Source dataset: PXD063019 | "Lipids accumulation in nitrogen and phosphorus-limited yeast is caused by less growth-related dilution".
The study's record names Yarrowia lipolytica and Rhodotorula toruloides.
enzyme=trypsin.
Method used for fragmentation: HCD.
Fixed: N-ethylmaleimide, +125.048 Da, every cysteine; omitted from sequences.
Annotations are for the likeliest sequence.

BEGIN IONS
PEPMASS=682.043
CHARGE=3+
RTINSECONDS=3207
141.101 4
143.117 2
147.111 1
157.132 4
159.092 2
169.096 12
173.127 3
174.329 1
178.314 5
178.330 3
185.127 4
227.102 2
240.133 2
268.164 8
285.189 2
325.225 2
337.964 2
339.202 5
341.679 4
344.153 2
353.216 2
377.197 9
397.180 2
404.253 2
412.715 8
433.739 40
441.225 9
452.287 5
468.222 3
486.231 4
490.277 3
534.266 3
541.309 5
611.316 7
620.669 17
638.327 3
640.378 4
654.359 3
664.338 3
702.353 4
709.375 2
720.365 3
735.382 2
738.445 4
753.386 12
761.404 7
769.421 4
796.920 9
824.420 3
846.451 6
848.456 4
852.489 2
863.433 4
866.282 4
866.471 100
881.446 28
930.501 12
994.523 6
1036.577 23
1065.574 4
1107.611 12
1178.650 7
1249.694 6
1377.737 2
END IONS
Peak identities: [(147.11, "y1 +K"), (404.25, "y4 +ASV"), (541.31, "y5 +H"), (640.38, "y6 +V"), (769.42, "y7 +E"), (433.74, "y8++ +P"), (490.28, "y9++ +I"), (1036.58, "y10 +G"), (1107.61, "y11 +A"), (1249.69, "y13 +AA"), (1377.74, "y15 +GA"), (761.40, "y17++ +GS"), (796.92, "y18++ +A"), (846.45, "y19++ +V"), (930.50, "y21++ +PA"), (620.67, "y21+++"), (185.13, "b2 +LA"), (353.22, "b4 +PA"), (452.29, "b5 +V"), (866.47, "b11"), (1065.57, "b14 +AAG"), (1178.65, "b15 +I"), (848.46, "b11-H2O"), (157.13, "a2"), (325.23, "a4"), (141.10, "internal AP-CO"), (169.10, "internal AP"), (227.10, "internal PE"), (240.13, "internal APA"), (268.16, "internal PAV"), (339.20, "internal APAV"), (534.27, "internal PEVHA")]
Proposed peptide: LAPAVAGSGAAAAGIPEVHASVK (confidence 99%)
Modified residues: none
Molecular formula: C90H150N26O28
Explained intensity: 68%
Cleavages seen: 16 of 22
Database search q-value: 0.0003
Measured neutral mass: 2043.107 Da